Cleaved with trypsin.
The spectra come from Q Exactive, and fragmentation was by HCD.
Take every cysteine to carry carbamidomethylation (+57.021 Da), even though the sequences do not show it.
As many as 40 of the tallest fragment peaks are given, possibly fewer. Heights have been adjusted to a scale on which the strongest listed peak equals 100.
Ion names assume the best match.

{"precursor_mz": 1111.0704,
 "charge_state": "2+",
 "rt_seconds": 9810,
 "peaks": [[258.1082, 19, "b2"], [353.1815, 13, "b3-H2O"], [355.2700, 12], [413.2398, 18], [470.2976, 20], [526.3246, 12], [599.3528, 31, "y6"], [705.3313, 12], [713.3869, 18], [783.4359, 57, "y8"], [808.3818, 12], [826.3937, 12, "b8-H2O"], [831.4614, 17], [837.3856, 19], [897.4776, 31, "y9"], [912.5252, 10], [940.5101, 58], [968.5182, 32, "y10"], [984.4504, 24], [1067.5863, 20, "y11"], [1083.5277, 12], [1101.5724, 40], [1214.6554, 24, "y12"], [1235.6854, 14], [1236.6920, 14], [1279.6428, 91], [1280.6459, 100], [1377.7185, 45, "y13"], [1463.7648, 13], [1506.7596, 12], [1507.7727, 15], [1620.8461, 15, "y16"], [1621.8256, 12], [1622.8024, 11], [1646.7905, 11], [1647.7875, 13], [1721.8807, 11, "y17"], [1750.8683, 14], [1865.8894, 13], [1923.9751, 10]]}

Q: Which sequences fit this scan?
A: EQIETGSVYFVANPSPLNAGK (confidence 0.90)

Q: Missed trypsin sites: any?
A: No site was missed.

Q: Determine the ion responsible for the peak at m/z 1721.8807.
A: It is y17 at m/z 1721.8807: the last 17 residues (TGSVYFVANPSPLNAGK), charge 1+.

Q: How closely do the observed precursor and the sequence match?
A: By calculation the m/z is 1111.0604, which means an error of +9.0 ppm.